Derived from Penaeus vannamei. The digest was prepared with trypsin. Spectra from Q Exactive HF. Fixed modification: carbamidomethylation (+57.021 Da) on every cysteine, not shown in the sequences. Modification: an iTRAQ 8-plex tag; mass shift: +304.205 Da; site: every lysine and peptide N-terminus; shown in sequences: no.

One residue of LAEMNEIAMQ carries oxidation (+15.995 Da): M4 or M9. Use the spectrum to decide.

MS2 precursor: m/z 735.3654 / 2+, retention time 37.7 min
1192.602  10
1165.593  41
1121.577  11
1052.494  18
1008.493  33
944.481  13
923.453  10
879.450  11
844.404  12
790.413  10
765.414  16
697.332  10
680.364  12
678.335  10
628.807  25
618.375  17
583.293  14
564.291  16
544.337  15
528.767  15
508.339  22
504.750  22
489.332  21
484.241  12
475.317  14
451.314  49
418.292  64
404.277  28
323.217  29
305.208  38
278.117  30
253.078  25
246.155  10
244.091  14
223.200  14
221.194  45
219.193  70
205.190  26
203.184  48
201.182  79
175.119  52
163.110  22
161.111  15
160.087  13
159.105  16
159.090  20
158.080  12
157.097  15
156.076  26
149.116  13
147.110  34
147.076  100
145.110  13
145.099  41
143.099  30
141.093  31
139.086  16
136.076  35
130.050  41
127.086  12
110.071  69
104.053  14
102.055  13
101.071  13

The modified site is M4, giving LAEM[Oxidation]NEIAMQ. What is seen for y2 at 278.117, b4 at 765.414 and b6 at 1008.493 fits M4 and does not fit M9.

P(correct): 99%
Ion assignments:
101.071	Imm-Q
102.055	Imm-E
104.053	Imm-M
130.050	y1-NH3
147.076	y1
278.117	y2
418.292	b1
489.332	b2
618.375	b3
765.414	b4
879.450	b5
1008.493	b6
1121.577	b7
1192.602	b8